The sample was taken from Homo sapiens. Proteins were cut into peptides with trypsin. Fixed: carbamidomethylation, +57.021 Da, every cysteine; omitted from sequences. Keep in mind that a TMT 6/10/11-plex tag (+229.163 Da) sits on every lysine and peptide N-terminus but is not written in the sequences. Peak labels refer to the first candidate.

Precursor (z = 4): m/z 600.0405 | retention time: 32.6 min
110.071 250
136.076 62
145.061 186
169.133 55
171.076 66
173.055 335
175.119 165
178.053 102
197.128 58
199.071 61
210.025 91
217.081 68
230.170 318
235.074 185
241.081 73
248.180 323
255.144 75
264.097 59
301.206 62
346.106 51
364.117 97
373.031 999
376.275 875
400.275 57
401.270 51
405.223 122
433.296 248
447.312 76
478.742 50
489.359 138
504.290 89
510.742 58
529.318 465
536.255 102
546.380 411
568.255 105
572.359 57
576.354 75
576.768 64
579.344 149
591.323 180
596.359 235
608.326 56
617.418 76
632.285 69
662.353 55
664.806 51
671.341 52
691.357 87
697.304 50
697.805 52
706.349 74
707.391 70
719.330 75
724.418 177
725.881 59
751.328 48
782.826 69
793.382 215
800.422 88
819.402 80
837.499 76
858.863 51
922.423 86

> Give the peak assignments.
  110.071 imm(H)
  136.076 imm(Y)
  230.170 cleaved tag
  376.275 y1
  489.359 y2
  510.742 b7^2
  546.380 y3
  568.255 b8^2
  608.326 b4
  617.418 y4
  632.285 b9^2
  691.357 b5-CH4SO
  782.826 b12^2

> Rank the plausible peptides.
GGYTM[Oxidation]HQDQEGDTDAGLK
Confidence: very high

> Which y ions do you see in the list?
y1, y2, y3 and y4.

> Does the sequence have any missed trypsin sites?
No site was missed.